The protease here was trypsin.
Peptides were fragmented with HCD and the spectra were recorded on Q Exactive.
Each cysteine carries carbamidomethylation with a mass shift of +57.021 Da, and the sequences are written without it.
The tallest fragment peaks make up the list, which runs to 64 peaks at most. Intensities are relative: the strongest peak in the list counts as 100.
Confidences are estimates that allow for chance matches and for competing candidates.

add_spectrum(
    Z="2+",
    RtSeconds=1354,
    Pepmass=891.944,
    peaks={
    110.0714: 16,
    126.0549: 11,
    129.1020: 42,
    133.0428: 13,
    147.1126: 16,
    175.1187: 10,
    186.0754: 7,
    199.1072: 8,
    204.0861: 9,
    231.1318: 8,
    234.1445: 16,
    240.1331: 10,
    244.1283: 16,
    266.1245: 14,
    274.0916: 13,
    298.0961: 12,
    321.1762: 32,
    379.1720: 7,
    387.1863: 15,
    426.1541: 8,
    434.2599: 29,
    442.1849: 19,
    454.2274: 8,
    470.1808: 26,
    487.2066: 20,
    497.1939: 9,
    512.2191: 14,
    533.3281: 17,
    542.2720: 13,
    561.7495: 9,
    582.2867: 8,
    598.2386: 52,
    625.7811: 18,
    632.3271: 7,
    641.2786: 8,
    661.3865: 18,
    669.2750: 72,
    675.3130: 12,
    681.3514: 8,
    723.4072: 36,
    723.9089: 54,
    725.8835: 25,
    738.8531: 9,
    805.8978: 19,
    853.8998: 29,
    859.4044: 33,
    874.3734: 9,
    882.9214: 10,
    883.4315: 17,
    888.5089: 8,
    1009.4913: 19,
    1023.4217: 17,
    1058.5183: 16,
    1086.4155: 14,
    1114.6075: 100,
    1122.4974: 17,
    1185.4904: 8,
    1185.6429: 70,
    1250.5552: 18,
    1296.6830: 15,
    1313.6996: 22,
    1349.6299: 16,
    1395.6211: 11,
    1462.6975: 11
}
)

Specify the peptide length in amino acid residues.
16 amino acid residues.

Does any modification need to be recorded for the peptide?
No, there is none to report.

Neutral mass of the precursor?
The calculation (m/z − 1.00728) × 2 returns 1781.873 Da.

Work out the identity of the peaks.
1114.6075 (y10); 669.2750 (b6); 1185.6429 (y11); 598.2386 (b5); 129.1020 (y1-H2O); 321.1762 (y3); 434.2599 (y4); 470.1808 (b4); 725.8835 (y13++); 1313.6996 (y12); 442.1849 (a4); 805.8978 (y14++); 1250.5552 (b11); 661.3865 (y6); 625.7811 (b11++); 533.3281 (y5); 1122.4974 (b10); 1023.4217 (b9); 883.4315 (precursor-NH3++); 234.1445 (y2); 110.0714 (imm(H)); 147.1126 (y1); 1349.6299 (b12); 1296.6830 (y12-NH3); 512.2191 (b9++); 266.1245 (internal HQ); 133.0428 (imm(C(cam))); 675.3130 (b12++); 298.0961 (internal CH); 1462.6975 (b13); 561.7495 (b10++); 497.1939 (internal ACHQ); 582.2867 (internal PEQVQ); 888.5089 (y8); 426.1541 (internal CHQ); 641.2786 (a6); 454.2274 (internal PEQV); 681.3514 (internal PEQVQV)

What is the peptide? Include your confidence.
- TACHQAPEQVQVLSSK	99%

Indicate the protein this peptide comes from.
Cholinephosphotransferase 1 (CHPT1, Q8WUD6), residues 384 to 399.

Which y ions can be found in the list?
y1, y2, y3, y4, y5, y6, y8, y10, y11, y12, y13 and y14.

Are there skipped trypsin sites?
There are none.

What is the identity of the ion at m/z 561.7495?
The peak at m/z 561.7495 is assigned to b10++, which represents the first 10 residues (TACHQAPEQV), charge 2+.